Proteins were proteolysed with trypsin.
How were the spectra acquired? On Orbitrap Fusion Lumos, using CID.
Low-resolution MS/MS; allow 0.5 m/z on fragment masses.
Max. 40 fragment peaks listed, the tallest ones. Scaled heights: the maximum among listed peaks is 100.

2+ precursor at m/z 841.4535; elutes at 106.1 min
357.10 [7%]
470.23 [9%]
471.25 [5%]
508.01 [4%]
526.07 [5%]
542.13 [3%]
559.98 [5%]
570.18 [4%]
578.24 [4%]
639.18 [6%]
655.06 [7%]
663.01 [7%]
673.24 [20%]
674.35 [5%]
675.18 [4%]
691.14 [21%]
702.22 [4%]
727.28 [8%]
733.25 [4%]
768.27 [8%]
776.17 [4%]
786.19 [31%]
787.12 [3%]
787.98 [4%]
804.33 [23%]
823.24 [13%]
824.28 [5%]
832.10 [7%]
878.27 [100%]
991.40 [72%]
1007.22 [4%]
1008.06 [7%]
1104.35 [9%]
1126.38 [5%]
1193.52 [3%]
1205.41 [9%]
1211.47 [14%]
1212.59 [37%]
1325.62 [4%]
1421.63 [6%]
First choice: LFSETILPYLEQTK
Probability: 90%
Modified residues: none | Molecular formula: C79H124N16O24 | Calculated monoisotopic mass: 1680.8974 Da | Precursor mass error: -3.0 ppm | Explained intensity: 62% | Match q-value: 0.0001 | Precursor neutral mass: 1680.892 Da | Order taken from the database: L1-F2, S3-E4, P8-K14
Annotated peaks: y7 878.27, y8 991.40, b7-H2O 786.19, b7 804.33, b6 691.14, b6-H2O 673.24, y9 1104.35, y10 1205.41, y12 1421.63, b6-H2O isotope 674.35, b5-H2O 559.98, b5 578.24, y12-H2O^2+ 702.22, b7-H2O isotope 787.12